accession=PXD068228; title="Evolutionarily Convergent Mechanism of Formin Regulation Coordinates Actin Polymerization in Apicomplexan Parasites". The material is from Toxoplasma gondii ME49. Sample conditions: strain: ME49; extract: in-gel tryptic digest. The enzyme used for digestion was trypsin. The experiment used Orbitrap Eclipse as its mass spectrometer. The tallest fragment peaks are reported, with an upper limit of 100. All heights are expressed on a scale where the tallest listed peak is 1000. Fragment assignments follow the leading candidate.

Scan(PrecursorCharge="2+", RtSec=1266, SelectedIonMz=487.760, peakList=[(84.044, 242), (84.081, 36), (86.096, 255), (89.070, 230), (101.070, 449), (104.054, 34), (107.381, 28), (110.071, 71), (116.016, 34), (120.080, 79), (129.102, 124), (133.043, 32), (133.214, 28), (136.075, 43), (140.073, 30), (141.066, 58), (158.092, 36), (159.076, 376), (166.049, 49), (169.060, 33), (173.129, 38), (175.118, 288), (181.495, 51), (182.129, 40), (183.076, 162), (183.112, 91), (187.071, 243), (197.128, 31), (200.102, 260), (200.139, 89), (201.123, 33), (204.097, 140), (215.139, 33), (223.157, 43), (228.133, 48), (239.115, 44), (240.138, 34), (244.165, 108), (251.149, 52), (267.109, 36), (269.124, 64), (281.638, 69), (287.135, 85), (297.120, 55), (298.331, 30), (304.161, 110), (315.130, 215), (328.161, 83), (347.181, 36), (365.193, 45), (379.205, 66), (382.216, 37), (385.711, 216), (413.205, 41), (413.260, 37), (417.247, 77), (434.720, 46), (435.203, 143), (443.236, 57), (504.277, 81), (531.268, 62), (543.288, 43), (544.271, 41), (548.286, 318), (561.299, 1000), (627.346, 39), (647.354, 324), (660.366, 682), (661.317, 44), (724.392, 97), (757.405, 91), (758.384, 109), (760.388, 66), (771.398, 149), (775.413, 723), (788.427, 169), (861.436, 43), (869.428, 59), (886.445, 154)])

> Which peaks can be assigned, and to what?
[(175.118, "y1"), (304.161, "y2"), (435.203, "y3"), (548.286, "y4"), (647.354, "y5"), (775.413, "y6"), (200.102, "b2"), (328.161, "b3"), (158.092, "y1-NH3"), (287.135, "y2-NH3"), (757.405, "y6-H2O"), (758.384, "y6-NH3"), (379.205, "y6-H2O^2+"), (886.445, "y7-NH3"), (443.236, "y7-H2O^2+"), (183.076, "b2-NH3"), (84.044, "imm E-H2O"), (86.096, "imm L/I"), (101.070, "imm Q"), (104.054, "imm M")]

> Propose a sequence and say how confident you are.
AQQVLMER [0.99]
Probably co-isolated: DAQVGSLER (2+), giving b2 187.071, b3 315.130, y3 417.247, y4 504.277, y5 561.299, y6 660.366, y7 788.427